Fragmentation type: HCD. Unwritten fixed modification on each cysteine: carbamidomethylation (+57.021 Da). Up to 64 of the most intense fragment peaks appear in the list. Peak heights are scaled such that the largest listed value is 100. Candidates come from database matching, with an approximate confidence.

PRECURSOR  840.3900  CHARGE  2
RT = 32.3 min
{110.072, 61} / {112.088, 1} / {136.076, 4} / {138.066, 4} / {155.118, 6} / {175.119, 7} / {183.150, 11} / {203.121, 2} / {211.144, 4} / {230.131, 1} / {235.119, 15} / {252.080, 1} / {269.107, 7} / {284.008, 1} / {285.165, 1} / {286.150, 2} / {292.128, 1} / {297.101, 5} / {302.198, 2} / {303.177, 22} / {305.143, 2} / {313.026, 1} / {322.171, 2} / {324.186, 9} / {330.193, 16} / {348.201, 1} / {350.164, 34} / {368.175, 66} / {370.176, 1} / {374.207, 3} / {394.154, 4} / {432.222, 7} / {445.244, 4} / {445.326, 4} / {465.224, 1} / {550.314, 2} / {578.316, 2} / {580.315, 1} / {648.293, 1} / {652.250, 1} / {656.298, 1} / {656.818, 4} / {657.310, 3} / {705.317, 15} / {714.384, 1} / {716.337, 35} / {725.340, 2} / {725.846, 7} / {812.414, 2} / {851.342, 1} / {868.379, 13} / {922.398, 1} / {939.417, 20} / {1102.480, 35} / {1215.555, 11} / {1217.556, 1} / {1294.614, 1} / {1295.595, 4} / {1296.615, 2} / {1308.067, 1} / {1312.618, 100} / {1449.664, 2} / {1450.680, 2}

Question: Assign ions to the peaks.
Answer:
175.119  y1 +R
303.177  y2 +Q
432.222  y3 +E
648.293  y5 +SE
705.317  y6 +G
868.379  y7 +Y
939.417  y8 +A
1102.480  y9 +Y
1215.555  y10 +I
1312.618  y11 +P
656.818  y11^2+
1449.664  y12 +H
725.340  y12^2+
368.175  b3 +VMH
465.224  b4 +P
578.316  b5 +I
812.414  b7 +YA
285.165  y2-H2O
286.150  y2-NH3
851.342  y7-NH3
922.398  y8-NH3
1294.614  y11-H2O
1295.595  y11-NH3
716.337  y12-H2O^2+
350.164  b3-H2O
203.121  a2
550.314  a5
183.150  internal-PI-CO
211.144  internal-PI
235.119  internal-HP
269.107  internal-MH
292.128  internal-AYG
348.201  internal-HPI
374.207  internal-PIY
445.244  internal-PIYA
110.072  imm H
112.088  imm R-NH3
136.076  imm Y

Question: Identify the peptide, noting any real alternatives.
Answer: VMHPIYAYGSEEQR
Reliability: 90%

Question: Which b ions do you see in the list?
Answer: b3, b4, b5 and b7.

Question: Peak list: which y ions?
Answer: y1, y2, y3, y5, y6, y7, y8, y9, y10, y11 and y12.

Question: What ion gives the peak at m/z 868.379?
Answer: Ion y7 is the peak at m/z 868.379: the last 7 residues (YGSEEQR), charge 1+.

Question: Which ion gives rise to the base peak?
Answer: Peak at m/z 1312.618, assigned y11: the last 11 residues (PIYAYGSEEQR), charge 1+.